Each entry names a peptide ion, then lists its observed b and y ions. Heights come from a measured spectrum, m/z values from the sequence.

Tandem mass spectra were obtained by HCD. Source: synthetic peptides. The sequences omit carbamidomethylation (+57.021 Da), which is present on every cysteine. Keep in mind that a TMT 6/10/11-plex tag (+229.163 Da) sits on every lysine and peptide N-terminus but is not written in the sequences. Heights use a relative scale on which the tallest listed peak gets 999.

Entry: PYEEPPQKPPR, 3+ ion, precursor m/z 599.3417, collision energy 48
175.119 809 y1
272.172 210 y2
363.745 50 y4^2+
369.224 769 y3
476.301 420 y6^2+
490.286 699 b2
524.827 350 y7^2+
619.329 999 b3
726.482 70 y4
748.371 629 b4
845.424 70 b5
854.541 50 y5
951.594 270 y6
1048.646 490 y7
1070.536 40 b7
1306.732 40 y9

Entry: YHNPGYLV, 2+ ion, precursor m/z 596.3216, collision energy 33
231.170 80 y2
371.198 70 b4^2+
393.234 30 b1
394.234 10 y3
399.708 999 b5^2+
400.208 330 y7^2+
481.240 450 b6^2+
530.292 120 b2
537.782 90 b7^2+
548.308 70 y5
644.335 300 b3
798.410 70 b5
799.410 20 y7
961.473 80 b6

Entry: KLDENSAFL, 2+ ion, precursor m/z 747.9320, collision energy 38
132.102 20 y1
279.170 190 y2
472.794 160 b4^2+
529.816 450 b5^2+
573.332 999 b6^2+
587.428 60 b1
608.851 659 b7^2+
682.385 130 b8^2+
700.512 10 b2
815.539 50 b3
944.582 20 b4
1058.625 40 b5
1145.657 40 b6
1216.694 40 b7

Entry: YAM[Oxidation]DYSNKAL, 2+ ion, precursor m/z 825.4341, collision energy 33
393.234 769 b1
464.271 509 b2
560.397 250 y3
611.306 120 b3
629.321 40 y9^2+
674.440 240 y4
724.368 440 b8^2+
726.333 509 b4
759.887 500 b9^2+
761.472 340 y5
889.396 50 b5
924.535 999 y6
976.428 40 b6
1039.562 260 y7
1090.471 40 b7
1186.598 90 y8
1257.635 190 y9

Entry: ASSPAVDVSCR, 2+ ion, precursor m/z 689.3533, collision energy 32
175.119 170 y1
301.207 250 b1
335.150 30 y2
388.239 140 b2
422.182 60 y3
452.221 20 y8^2+
475.271 300 b3
521.250 999 y4
636.277 70 y5
643.361 160 b5
735.345 30 y6
742.430 160 b6
806.383 30 y7
857.457 979 b7
903.435 300 y8
956.525 160 b8
990.467 110 y9
1043.557 90 b9
1077.499 270 y10
1203.588 70 b10

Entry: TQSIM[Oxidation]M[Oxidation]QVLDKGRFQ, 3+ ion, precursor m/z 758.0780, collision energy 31
147.076 40 y1
294.145 50 y2
331.218 90 b1
432.766 999 y5^2+
450.246 10 y3
459.276 90 b2
490.280 50 y6^2+
507.267 50 y4
546.308 80 b3
546.822 60 y7^2+
596.356 40 y8^2+
659.393 160 b4
660.385 100 y9^2+
733.903 40 y10^2+
806.428 70 b5
807.421 20 y11^2+
864.525 60 y5
883.483 20 b11^2+
979.552 40 y6
990.045 40 b13^2+
1092.636 70 y7
1191.705 20 y8
1408.701 30 b10

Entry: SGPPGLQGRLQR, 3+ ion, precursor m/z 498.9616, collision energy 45
175.119 320 y1
303.178 50 y2
315.196 10 y5^2+
317.202 150 b1
374.224 999 b2
416.262 80 y3
471.276 130 b3
512.804 70 y9^2+
561.331 40 y10^2+
568.329 20 b4
589.841 50 y11^2+
625.351 360 b5
629.384 10 y5
660.883 10 b11^2+
738.435 40 b6
757.443 10 y6
870.527 10 y7
923.515 10 b8
927.548 20 y8
1024.601 50 y9

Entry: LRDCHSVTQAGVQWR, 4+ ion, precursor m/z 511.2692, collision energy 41
175.119 410 y1
245.132 10 y3^2+
250.181 10 b2^2+
304.495 120 b5^3+
307.695 160 b3^2+
333.506 210 b6^3+
343.254 30 b1
361.198 270 y2
366.529 20 b7^3+
387.710 120 b4^2+
400.212 40 b8^3+
456.240 709 b5^2+
489.257 529 y3
499.355 20 b2
499.756 999 b6^2+
549.290 300 b7^2+
588.325 190 y4
599.814 160 b8^2+
614.382 120 b3
645.347 709 y5
663.843 140 b9^2+
699.362 50 b10^2+
716.384 500 y6
727.872 30 b11^2+
774.413 40 b4
844.442 70 y7
911.472 30 b5
945.490 30 y8
998.504 20 b6

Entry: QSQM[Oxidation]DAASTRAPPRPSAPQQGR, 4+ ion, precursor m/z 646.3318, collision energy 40
175.119 194 y1
293.159 111 y5^2+
328.677 83 y6^2+
358.229 250 b1
420.720 55 y8^2+
445.261 194 b2
473.264 111 y13^3+
488.258 55 y4
506.946 111 y14^3+
535.957 55 y15^3+
547.297 28 y10^2+
559.636 111 y16^3+
573.319 333 b3
583.315 999 y17^3+
585.310 416 y5
595.823 361 y11^2+
621.658 83 y18^3+
631.342 472 y12^2+
656.347 166 y6
720.355 111 b4
743.379 166 y7
835.382 139 b5
840.432 749 y8
874.469 55 y17^2+